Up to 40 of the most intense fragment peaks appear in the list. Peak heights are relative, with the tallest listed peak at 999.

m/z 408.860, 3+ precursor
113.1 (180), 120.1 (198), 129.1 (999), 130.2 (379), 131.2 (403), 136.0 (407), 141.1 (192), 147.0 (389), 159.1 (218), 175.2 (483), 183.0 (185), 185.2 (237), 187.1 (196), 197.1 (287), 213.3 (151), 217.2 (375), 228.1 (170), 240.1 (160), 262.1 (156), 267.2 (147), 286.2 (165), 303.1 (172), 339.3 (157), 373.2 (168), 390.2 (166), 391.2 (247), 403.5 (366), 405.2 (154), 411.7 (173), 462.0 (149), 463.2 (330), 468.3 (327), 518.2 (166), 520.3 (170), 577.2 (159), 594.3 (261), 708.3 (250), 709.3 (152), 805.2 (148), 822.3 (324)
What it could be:
* GTMLNNMC(+57.02)KR	0.99
Modified residues: carbamidomethylation on C8; Elemental formula: C47H85N17O15S3; Calculated monoisotopic mass: 1223.5573 Da; Explained intensity: 37%; Bond coverage: 8 of 9
Peak annotations:
ion	m/z
a2	131.2
b2-H2O	141.1
b2	159.1
y1	175.2
a3	262.1
y2-NH3	286.2
y2	303.1
y6++	411.7
y3	463.2
y7++	468.3
y4-NH3	577.2
y4	594.3
y5	708.3
y5 isotope	709.3
y6	822.3

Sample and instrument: The sample was obtained from Plasmodium berghei anka. Experimental condition: strain: ANKA. Low-resolution MS/MS; allow 0.5 m/z on fragment masses.